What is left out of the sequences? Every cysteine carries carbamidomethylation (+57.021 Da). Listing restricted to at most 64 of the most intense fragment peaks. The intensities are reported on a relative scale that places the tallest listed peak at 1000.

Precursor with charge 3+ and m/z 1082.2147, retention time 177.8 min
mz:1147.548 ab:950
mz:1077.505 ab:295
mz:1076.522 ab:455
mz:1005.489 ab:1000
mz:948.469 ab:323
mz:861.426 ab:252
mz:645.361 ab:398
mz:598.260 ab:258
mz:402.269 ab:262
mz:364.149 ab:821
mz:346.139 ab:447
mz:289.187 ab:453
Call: DFTYAAEAYDAVILVALASLAAGSTDGADIAAK, probability 90%
Modifications: none
Elemental formula: C145H226N34O50
Calculated mass: 3243.6187 Da
Mass error: +1.1 ppm
Intensity explained: 95%
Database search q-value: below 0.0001
Neutral mass: 3243.622 Da
Stretches of unproven order: D1-T3, Y4-A5, A6-L20, T25-D26, G27-D29, A31-K33
Peak assignments: 289.187 (y3); 346.139 (b3-H2O); 364.149 (b3); 402.269 (y4); 598.260 (b5); 645.361 (y7); 861.426 (y9); 948.469 (y10); 1005.489 (y11); 1076.522 (y12); 1147.548 (y13)

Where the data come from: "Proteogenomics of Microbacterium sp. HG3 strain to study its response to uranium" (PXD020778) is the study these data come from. Taxonomy: Microbacterium sp. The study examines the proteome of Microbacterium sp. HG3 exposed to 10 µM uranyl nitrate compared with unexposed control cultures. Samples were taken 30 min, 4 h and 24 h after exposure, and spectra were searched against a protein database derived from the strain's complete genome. Digestion protease: trypsin. Measured on Q Exactive HF.